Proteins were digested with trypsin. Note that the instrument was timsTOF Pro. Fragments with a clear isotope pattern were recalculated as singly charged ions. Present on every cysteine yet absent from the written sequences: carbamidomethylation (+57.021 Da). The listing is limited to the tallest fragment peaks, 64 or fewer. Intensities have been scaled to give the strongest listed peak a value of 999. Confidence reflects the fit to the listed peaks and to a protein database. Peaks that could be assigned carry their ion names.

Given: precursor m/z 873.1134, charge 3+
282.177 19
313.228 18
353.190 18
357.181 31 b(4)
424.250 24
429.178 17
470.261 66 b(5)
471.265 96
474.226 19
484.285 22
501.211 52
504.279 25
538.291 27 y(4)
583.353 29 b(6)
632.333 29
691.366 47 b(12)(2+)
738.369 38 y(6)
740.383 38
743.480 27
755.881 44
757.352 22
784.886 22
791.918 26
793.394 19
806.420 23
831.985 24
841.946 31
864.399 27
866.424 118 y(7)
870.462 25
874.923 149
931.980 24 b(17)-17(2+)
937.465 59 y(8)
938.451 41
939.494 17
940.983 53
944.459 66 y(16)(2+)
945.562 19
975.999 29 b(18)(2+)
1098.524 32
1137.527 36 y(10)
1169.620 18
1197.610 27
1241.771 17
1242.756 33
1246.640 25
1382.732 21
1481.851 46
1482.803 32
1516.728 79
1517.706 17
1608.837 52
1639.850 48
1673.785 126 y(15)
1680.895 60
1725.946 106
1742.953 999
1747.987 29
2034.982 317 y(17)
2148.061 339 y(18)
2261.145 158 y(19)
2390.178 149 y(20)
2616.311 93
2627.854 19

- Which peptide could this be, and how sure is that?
  GAVEIIFK[hydroxyisobutyryl]GHQDVEAAQAEYVEK (fairly high)

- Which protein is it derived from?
  Propionyl-CoA carboxylase beta chain, mitochondrial (Pccb, Q99MN9), residues 469 to 491.

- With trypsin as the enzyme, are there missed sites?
  No.

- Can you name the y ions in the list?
  y4, y6, y7, y8, y10, y15, y16, y17, y18, y19 and y20.